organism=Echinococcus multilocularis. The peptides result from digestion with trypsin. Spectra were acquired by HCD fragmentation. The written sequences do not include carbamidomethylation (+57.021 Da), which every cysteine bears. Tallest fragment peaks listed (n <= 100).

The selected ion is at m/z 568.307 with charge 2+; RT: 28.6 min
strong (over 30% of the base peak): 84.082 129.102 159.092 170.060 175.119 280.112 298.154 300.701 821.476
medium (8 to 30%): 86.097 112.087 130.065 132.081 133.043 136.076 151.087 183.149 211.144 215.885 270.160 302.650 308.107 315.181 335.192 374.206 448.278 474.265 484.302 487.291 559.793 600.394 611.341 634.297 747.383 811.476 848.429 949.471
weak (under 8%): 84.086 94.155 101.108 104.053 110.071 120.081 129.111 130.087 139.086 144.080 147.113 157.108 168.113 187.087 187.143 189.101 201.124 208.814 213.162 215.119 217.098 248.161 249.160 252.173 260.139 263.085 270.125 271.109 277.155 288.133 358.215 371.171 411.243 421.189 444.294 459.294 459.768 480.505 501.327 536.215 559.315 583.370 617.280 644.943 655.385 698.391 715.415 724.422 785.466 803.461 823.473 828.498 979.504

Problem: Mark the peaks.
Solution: {"imm. L/I": 86.10, "imm. R-NH3": 112.09, "imm. F": 120.08, "a_1": 133.04, "y_1-H2O": 157.11, "y_1": 175.12, "a_2": 280.11, "y_5++": 300.70, "b_2": 308.11, "y_6++": 358.22, "b_3": 421.19, "y_4-NH3": 484.30, "y_4": 501.33, "b_4": 536.22, "prec-NH3++": 559.79, "y_5-NH3": 583.37, "y_5": 600.39, "b_5-H2O": 617.28, "y_6-NH3": 698.39, "y_6": 715.42, "y_7-NH3": 811.48, "y_7": 828.50}

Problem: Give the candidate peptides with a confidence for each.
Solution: CFLDVGLRR, 0.99
Likely co-fragmented peptide: KWPLYLSTK/2 at m/z 568.33, with y_1 147.11, y_2 248.16, b_2 315.18, y_3 335.19, y_4 448.28, y_5 611.34, y_6 724.42, y_7 821.48